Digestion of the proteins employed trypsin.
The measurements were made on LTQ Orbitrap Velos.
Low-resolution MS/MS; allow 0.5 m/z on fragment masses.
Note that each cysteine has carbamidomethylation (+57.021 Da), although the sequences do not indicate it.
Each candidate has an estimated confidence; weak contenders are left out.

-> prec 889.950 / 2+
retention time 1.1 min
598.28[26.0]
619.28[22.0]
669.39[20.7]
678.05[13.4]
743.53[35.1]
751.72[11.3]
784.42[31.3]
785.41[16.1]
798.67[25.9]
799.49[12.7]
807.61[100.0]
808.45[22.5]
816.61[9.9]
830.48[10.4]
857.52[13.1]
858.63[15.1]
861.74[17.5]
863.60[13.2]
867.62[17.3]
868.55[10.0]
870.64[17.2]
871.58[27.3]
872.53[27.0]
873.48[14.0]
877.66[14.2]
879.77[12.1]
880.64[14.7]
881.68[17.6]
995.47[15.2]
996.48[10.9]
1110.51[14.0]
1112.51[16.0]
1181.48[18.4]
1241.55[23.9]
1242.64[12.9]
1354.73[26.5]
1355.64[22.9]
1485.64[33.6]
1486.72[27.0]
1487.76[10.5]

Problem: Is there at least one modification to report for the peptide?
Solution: Negative.

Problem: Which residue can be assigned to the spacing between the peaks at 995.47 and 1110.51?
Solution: The match is aspartate (D): gap 115.04, residue mass 115.03.

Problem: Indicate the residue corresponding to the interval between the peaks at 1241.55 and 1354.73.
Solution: A gap of 113.18 fits leucine or isoleucine (L/I), residue mass 113.08.

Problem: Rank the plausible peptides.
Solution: KVDAALADKEAELMQF
Estimated probability: 99%
Competing matches: none in contention

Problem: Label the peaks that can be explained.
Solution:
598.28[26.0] b6
619.28[22.0] ?
669.39[20.7] b7
678.05[13.4] b13²⁺
743.53[35.1] b14²⁺
751.72[11.3] ?
784.42[31.3] b8
785.41[16.1] b8+i
798.67[25.9] ?
799.49[12.7] ?
807.61[100.0] b15²⁺
808.45[22.5] ?
816.61[9.9] ?
830.48[10.4] ?
857.52[13.1] ?
858.63[15.1] ?
861.74[17.5] ?
863.60[13.2] ?
867.62[17.3] ?
868.55[10.0] ?
870.64[17.2] ?
871.58[27.3] ?
872.53[27.0] ?
873.48[14.0] ?
877.66[14.2] ?
879.77[12.1] ?
880.64[14.7] ?
881.68[17.6] ?
995.47[15.2] y8
996.48[10.9] y8+i
1110.51[14.0] y9
1112.51[16.0] b11
1181.48[18.4] y10
1241.55[23.9] b12
1242.64[12.9] b12+i
1354.73[26.5] b13
1355.64[22.9] b13+i
1485.64[33.6] b14
1486.72[27.0] b14+i
1487.76[10.5] ?

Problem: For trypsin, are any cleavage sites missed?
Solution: Number missed: 2, directly after K1 and K9.